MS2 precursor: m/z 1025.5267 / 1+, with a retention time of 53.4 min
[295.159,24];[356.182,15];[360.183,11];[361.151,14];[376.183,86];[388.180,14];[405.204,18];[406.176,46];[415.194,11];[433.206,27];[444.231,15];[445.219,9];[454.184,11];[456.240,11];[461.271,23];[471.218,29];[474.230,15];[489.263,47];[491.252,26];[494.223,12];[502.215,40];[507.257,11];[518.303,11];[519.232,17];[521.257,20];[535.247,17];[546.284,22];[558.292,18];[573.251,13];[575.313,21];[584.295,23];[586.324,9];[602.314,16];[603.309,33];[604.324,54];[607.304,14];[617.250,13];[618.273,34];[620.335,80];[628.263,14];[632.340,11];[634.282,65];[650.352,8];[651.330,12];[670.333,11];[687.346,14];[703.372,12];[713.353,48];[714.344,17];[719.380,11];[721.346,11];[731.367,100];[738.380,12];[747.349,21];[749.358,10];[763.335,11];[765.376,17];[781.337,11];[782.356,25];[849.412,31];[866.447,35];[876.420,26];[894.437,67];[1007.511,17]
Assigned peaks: 295.159 [y2 +YL], 650.352 [y6], 765.376 [y7 +D], 376.183 [b3 +LFD], 489.263 [b4 +L], 546.284 [b5 +G], 603.309 [b6 +G], 731.367 [b7 +Q], 894.437 [b8 +Y], 405.204 [y3-H2O], 747.349 [y7-H2O], 713.353 [b7-H2O], 714.344 [b7-NH3], 876.420 [b8-H2O], 461.271 [a4], 575.313 [a6], 703.372 [a7], 1007.511 [p-H2O], 433.206 [FDLG internal]
Candidates, best first:
1. LFDLGGQYL 0.98
Mods: none
Chemical formula: C49H72N10O14
Calculated mass: 1024.5229 Da
Error: -3.4 ppm
Share of listed intensity explained: 41%
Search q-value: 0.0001
Protein match: Poly(U)-binding-splicing factor PUF60 (PUF60, Q9UHX1)
Residues: 289-297
Protein's organism: Homo sapiens
Measured neutral mass: 1024.519 Da
Residues the ladder does not order: L1-F2

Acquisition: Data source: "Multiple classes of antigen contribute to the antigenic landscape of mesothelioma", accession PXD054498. Sample from Homo sapiens. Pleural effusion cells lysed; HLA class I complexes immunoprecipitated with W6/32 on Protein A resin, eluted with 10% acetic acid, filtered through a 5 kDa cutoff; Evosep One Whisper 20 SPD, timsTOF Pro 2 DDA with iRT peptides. Sample conditions: material: pleural effusion cells; clinical group: epithelioid malignant pleural mesothelioma; extract: HLA class I peptides (W6/32 immunoprecipitation). The experiment did not involve protease digestion of the sample. Measured on Bruker Daltonics timsTOF series.